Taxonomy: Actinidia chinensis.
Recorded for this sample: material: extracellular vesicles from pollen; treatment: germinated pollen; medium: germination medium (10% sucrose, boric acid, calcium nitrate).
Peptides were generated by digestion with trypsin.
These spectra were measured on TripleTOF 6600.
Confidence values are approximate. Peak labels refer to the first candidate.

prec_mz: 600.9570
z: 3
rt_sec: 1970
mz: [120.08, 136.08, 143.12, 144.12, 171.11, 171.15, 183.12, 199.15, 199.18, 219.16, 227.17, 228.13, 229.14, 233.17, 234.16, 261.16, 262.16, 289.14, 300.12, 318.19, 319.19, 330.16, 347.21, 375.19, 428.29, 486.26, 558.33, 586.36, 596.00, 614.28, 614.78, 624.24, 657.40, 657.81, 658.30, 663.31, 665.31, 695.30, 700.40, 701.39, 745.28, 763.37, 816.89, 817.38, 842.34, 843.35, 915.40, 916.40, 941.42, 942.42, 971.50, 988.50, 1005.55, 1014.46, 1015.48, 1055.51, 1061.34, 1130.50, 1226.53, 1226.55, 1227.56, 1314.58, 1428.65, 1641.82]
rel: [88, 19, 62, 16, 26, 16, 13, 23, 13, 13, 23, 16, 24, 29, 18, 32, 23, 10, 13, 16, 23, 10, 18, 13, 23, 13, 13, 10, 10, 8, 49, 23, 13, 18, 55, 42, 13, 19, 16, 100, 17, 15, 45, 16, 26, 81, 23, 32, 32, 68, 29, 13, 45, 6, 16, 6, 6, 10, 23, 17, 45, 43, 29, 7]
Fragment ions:
immonium F 120.08
a2 143.12
a2 M+1 144.12
b2 171.11
y6 745.28
y8 915.40
y9 1014.46
y11 1226.55
Peptide matches:
- GIGFISPDVGLDADHC(+57.02)K [90%]
Modifications: carbamidomethylation on C16 | Chemical formula: C78H121N21O26S | Calculated mass: 1799.8512 Da | Error: -1.1 ppm | Matched intensity: 16% | Bond coverage: 5 of 16 | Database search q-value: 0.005 | Organism: Actinidia chinensis | Measured neutral mass: 1799.849 Da